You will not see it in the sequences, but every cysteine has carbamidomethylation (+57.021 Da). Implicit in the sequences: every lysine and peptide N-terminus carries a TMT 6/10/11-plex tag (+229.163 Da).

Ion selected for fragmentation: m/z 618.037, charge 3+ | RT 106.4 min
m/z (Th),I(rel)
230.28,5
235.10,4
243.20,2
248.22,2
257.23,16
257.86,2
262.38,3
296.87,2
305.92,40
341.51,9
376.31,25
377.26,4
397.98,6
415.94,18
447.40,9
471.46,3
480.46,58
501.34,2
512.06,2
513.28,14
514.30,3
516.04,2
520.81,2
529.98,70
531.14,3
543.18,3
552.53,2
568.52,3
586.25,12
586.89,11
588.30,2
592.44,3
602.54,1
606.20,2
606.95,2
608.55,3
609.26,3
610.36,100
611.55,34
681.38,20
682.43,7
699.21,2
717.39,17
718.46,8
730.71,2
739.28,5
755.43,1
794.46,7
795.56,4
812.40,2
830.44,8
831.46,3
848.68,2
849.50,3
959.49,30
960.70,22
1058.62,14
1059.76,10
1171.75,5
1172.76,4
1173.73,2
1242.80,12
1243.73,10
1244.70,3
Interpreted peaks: 257.23 y2^2+; 305.92 y3^2+; 341.51 y7^3+ or y4^2+; 376.31 y1; 377.26 y1 isotope; 415.94 b6^2+; 447.40 y6^2+; 480.46 b7^2+; 501.34 b3; 513.28 y2; 514.30 y2 isotope; 520.81 b8-18^2+; 529.98 b8^2+; 568.52 y8^2+; 586.25 b9^2+; 588.30 b4; 592.44 y3-18; 610.36 y3; 611.55 y3 isotope; 681.38 y4; 682.43 y4 isotope; 717.39 b5; 718.46 b5 isotope; 794.46 y5; 795.56 y5 isotope; 830.44 b6; 831.46 b6 isotope; 959.49 b7; 1058.62 b8; 1059.76 b8 isotope; 1171.75 b9; 1172.76 b9 isotope; 1242.80 b10; 1243.73 b10 isotope
Suggested sequence: LSASEIEVLAPHK
Probability correct: 0.99
Close rivals: none
Mods: only the fixed ones | Formula: C78[13C]8H144N18[15N]2O24 | Share of listed intensity explained: 84% | Bonds covered: 10 of 12 | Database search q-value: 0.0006 | Protein: Glucose-6-phosphate isomerase (GPI, A0SNW8) | Protein positions: 444-456 | Organism: Paratrimastix pyriformis

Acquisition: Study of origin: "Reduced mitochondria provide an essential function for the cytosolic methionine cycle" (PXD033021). Organism of origin: Paratrimastix pyriformis. Sample details: material: cells; tmt channels: differential centrifugation subcellular fractions (LOPIT). enzyme=trypsin. The instrument was Orbitrap Fusion, and the fragmentation method was CID. Fragments were measured at unit resolution, so match them within 0.5 m/z.